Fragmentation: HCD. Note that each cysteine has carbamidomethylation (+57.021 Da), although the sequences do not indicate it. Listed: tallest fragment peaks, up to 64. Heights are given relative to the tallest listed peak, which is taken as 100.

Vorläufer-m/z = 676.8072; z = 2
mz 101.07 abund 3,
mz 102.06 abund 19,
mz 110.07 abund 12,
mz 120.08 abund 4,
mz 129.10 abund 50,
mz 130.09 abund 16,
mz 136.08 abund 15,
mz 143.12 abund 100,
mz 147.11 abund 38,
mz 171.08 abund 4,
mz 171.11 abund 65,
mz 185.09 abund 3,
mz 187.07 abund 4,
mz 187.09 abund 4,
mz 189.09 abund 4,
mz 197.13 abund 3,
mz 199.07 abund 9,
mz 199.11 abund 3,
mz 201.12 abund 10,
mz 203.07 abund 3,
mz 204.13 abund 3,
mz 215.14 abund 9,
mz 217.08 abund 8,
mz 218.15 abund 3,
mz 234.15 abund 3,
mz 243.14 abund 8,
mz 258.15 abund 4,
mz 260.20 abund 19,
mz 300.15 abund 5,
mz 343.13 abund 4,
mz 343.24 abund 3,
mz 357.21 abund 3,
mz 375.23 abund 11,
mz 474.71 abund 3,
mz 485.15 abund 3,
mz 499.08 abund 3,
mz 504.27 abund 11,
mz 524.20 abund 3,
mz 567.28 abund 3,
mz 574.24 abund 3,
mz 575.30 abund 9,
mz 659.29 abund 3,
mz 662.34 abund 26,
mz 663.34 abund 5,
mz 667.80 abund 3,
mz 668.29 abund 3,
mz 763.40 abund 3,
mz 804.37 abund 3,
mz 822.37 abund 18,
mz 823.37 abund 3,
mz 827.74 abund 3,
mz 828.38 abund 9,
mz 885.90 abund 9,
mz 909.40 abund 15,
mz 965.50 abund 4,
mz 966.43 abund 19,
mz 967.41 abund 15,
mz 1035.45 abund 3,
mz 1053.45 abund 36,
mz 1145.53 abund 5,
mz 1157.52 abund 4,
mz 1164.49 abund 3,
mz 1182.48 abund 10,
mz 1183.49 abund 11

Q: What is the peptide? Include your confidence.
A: GLESGSCSAEDLK [almost certain, 99%]

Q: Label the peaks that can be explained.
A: 102.06 Imm-E | 129.10 y_1-H2O | 130.09 y_1-NH3 | 143.12 a_2 | 147.11 y_1 | 171.11 b_2 | 189.09 internal ES-CO | 199.07 internal ES-H2O | 215.14 internal LE-CO | 217.08 internal ES | 243.14 internal LE | 260.20 y_2 | 300.15 b_3 | 357.21 y_3-H2O | 375.23 y_3 | 474.71 y_9-H2O^2 | 504.27 y_4 | 575.30 y_5 | 662.34 y_6 | 667.80 prec-H2O^2 | 668.29 prec-NH3^2 | 804.37 y_7-H2O | 822.37 y_7 | 909.40 y_8 | 966.43 y_9 | 1035.45 y_10-H2O | 1053.45 y_10 | 1164.49 y_11-H2O | 1182.48 y_11 | 1183.49 y_11 iso1

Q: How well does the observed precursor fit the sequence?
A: The calculated m/z is 676.8036, so the error is +5.4 ppm.

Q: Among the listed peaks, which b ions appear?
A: b2 and b3.